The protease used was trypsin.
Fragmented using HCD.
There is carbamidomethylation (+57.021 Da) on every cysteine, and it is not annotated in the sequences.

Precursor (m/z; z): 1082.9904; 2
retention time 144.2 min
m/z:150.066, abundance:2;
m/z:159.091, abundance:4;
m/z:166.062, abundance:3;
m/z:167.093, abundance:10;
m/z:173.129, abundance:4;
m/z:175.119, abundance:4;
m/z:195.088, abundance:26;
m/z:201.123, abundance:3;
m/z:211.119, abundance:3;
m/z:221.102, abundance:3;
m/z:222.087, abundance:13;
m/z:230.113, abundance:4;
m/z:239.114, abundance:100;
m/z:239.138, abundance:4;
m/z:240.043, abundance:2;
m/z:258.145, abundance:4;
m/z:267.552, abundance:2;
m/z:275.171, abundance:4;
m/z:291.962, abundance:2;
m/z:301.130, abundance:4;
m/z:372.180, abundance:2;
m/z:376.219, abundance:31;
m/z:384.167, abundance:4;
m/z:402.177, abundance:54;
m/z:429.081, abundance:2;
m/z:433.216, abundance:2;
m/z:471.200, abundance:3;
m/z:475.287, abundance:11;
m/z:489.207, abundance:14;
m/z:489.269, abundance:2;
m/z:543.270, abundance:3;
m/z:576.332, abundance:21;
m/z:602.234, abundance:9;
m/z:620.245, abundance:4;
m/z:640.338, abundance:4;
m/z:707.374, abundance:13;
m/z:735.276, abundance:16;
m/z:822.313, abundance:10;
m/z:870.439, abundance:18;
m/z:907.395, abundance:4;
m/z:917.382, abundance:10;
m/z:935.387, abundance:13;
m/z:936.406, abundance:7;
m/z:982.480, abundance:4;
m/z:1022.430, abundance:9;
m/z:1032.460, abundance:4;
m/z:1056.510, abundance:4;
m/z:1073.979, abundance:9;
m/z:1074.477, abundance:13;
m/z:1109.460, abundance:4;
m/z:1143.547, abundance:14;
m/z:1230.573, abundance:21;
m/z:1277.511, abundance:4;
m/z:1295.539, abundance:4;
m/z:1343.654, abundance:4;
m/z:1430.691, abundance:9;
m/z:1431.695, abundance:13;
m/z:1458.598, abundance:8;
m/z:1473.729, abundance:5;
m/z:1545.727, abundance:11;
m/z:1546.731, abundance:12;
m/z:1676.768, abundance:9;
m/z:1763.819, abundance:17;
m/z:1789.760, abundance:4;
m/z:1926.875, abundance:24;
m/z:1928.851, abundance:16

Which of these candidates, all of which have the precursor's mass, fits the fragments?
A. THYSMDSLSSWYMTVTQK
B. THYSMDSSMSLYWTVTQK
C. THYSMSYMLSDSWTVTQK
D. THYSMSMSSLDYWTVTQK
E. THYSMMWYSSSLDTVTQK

A. Matched fragment ions of the b and y series: 28 for A, 18 for B, 14 for C, 14 for D and 14 for E.

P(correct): 0.99
What each peak is:
- 239.114: b2
- 402.177: b3
- 376.219: y3
- 1926.875: y16
- 576.332: y5
- 1230.573: y10
- 870.439: y7
- 1763.819: y15
- 735.276: b6
- 489.207: b4
- 1143.547: y9
- 935.387: b8
- 1431.695: y12 iso1
- 1074.477: precursor-NH3²⁺
- 707.374: y6
- 1546.731: y13 iso1
- 1545.727: y13
- 475.287: y4
- 822.313: b7
- 917.382: b8-H2O
- 1430.691: y12
- 1676.768: y14
- 1022.430: b9
- 1073.979: precursor-H2O²⁺
- 602.234: b5-H2O
- 1458.598: b12
- 173.129: internal-SL-CO
- 275.171: y2
- 258.145: y2-NH3
- 1789.760: b15
- 1277.511: b11-H2O
- 1056.510: y8
- 159.091: imm. W
- 620.245: b5
- 1032.460: y17²⁺
- 230.113: internal-TQ
- 301.130: internal-HY
- 1295.539: b11
- 1109.460: b10
- 1343.654: y11
- 907.395: a8
- 384.167: b3-H2O
- 211.119: a2
- 221.102: b2-H2O
- 471.200: b4-H2O
- 201.123: internal-SL